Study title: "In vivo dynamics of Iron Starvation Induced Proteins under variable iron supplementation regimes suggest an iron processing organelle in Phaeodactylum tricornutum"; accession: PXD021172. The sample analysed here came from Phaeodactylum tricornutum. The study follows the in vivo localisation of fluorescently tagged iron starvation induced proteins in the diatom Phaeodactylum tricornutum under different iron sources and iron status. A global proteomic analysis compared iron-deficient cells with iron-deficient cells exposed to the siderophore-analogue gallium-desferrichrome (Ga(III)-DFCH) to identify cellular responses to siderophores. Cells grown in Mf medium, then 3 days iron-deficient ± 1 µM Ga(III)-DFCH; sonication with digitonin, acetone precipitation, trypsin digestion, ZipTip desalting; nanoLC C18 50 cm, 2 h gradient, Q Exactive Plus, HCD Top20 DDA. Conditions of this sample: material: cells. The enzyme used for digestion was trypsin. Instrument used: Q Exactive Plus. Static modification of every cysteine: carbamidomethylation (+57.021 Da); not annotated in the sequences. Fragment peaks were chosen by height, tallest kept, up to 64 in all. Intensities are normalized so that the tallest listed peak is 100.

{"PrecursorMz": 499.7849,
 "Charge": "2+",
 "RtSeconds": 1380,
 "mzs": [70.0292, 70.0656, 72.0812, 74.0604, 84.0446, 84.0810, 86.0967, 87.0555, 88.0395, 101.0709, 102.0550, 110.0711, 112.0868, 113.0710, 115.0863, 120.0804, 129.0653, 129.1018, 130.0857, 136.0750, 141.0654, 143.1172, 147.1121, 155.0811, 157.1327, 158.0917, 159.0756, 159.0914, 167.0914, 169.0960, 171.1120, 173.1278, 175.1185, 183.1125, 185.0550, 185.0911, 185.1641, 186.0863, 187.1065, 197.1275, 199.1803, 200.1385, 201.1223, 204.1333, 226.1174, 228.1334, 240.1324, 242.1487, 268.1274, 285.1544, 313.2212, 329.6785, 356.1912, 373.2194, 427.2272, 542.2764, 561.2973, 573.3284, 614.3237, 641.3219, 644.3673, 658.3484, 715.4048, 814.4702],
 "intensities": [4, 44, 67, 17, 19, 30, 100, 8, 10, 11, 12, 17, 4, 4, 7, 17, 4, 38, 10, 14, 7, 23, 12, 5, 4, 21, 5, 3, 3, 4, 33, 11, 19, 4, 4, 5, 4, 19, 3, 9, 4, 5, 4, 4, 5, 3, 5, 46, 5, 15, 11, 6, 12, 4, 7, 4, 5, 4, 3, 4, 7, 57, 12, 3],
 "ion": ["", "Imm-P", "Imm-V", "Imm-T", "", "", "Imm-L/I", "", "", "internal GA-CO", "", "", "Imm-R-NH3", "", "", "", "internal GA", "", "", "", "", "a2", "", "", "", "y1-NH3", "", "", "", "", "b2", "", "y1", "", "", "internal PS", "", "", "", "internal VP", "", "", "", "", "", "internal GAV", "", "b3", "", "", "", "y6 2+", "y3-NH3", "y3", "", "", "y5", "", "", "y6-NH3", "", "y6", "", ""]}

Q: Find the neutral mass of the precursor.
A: The calculation (m/z − 1.00728) × 2 returns 997.555 Da.

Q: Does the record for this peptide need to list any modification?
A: No modification to report.

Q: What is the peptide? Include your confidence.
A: LGAVPSTPTR
How sure: very high

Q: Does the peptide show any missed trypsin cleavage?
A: None.